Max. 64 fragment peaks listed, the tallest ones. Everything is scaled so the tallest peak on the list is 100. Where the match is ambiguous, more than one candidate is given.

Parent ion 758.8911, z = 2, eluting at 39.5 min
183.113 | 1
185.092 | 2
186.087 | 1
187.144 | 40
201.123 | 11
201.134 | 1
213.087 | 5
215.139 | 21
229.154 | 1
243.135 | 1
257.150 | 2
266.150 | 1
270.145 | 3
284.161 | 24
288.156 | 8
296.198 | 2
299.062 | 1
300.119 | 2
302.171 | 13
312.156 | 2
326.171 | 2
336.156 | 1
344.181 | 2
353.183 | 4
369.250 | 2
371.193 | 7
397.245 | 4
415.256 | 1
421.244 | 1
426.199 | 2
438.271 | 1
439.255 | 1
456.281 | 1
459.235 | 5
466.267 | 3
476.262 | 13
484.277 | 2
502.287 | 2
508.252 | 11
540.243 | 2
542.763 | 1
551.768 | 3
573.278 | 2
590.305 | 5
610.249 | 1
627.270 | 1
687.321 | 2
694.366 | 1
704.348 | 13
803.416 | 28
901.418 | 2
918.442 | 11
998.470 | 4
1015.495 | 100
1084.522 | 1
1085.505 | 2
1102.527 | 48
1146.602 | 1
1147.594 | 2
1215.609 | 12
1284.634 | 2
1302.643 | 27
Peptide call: TLSLSPDVNNPGFR, 99%
Modified residues: none | Molecular formula: C66H105N19O22 | Error: -0.3 ppm | Intensity explained: 91% | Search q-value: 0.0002 | From protein: Methionine synthase (metH, Q8KBD1) | Residues: 136-149
Annotation:
y4 476.262
y5 590.305
y6 704.348
y7 803.416
y8 918.442
y9 1015.495
y9(2+) 508.252
y10 1102.527
y10(2+) 551.768
y11 1215.609
y12 1302.643
b2 215.139
b3 302.171
b4 415.256
b5 502.287
y4-17 459.235
y5-17 573.278
y6-17 687.321
y8-17 901.418
y9-17 998.470
y10-18 1084.522
y10-17 1085.505
y10-18(2+) 542.763
y12-18 1284.634
b3-18 284.161
b4-18 397.245
b5-18 484.277
a2 187.144
int(LS-18) 183.113
int(SP) 185.092
int(LS) 201.123
int(PD) 213.087
int(SLS-18) 270.145
int(SLS) 288.156
int(SPD) 300.119
int(PDV) 312.156
int(PDVN) 426.199
int(PDVNN) 540.243

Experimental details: The sample material stems from Chlorobaculum tepidum TLS. The sample: material: extracellular sulfur globules; time: 20 hours post incubation. Proteins were cut into peptides with trypsin. Fragmentation | HCD.